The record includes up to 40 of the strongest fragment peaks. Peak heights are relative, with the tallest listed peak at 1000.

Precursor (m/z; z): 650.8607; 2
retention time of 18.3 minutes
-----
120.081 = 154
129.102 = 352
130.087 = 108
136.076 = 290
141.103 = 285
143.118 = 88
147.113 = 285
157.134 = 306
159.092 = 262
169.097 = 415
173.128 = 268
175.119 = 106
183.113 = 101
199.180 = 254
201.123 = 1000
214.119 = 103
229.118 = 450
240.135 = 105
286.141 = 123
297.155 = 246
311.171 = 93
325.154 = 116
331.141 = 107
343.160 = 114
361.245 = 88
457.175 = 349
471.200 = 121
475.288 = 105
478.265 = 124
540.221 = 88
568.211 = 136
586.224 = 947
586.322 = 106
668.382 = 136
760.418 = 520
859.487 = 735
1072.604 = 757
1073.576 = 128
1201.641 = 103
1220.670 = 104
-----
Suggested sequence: VEGGVVD(cam)LNTLK [fair, 75%]
Measured neutral mass: 1299.707 Da
Fragment assignments: 147.113 -> y1; 361.245 -> y3; 475.288 -> y4; 760.418 -> y6; 859.487 -> y7; 1072.604 -> y10; 1201.641 -> y11; 229.118 -> b2; 286.141 -> b3; 343.160 -> b4; 129.102 -> y1-H2O; 130.087 -> y1-NH3; 325.154 -> b4-H2O; 201.123 -> a2; 214.119 -> int. GGV

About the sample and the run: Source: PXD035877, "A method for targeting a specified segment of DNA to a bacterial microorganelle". The sample is from Escherichia coli. Conditions of this sample: strain: JW0336 (Keio collection, lacI deletion); material: affinity-purified Pdu microcompartments; treatment: L-arabinose induction; dose: 0.4% L-arabinose; time: 1 h induction; medium: M9 minimal medium with 0.2% glucose; extract: SDS-PAGE gel band tryptic digest; method: nanoLC C18, solariX XR FT-ICR, HCD MS/MS. The protein sample was treated with trypsin for digestion. The fragments were produced by HCD.